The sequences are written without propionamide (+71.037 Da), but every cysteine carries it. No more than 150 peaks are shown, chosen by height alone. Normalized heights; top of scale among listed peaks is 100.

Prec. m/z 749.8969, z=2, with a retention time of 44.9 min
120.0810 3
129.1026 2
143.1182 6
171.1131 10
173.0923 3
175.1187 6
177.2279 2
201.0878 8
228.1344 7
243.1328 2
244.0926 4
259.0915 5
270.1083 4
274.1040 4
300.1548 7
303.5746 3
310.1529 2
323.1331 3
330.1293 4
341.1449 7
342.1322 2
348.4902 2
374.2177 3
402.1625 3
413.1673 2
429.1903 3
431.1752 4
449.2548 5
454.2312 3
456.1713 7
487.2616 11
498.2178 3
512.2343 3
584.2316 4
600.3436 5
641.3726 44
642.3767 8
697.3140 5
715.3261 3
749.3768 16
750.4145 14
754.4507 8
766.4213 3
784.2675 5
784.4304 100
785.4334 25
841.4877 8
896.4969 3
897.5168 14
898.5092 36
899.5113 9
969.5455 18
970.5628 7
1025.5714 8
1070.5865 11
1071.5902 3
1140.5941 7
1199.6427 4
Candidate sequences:
#1 VAEETAGSLPGLQAR, near certain
PTMs: none
Chemical formula: C63H107N19O23
Precursor error: +0.4 ppm
Explained intensity: 37%
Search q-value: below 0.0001
Protein match: FYVE and coiled-coil domain autophagy adaptor 1 (FYCO1, A0AAA9SH98)
Explained peaks: 641.3726 y6, 898.5092 y9, 969.5455 y10, 1070.5865 y11, 171.1131 b2, 899.5113 y9 isotope, 754.4507 y7, 841.4877 y8, 642.3767 y6 isotope, 300.1548 b3, 143.1182 a2, 175.1187 y1, 1199.6427 y12, 431.1752 AEET internal, 330.1293 AEE internal, 1071.5902 y11 isotope, 512.2343 b5-H2O, 374.2177 y3
Looks chimeric with: EASADQLPSPSQLR [z=2] - 201.0878 b2, 600.3436 y5, 715.3261 b7, 784.4304 y7, 897.5168 y8, 1025.5714 y9, 1140.5941 y10

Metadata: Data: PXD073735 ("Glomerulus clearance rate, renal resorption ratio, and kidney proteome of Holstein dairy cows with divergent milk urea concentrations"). Sample species: Bos taurus. Conditions of this sample: strain: German Holstein; material: kidney cortex and medulla; medium: total mixed ration, 15% crude protein. The enzyme used for digestion was trypsin. These spectra were measured on Q Exactive HF.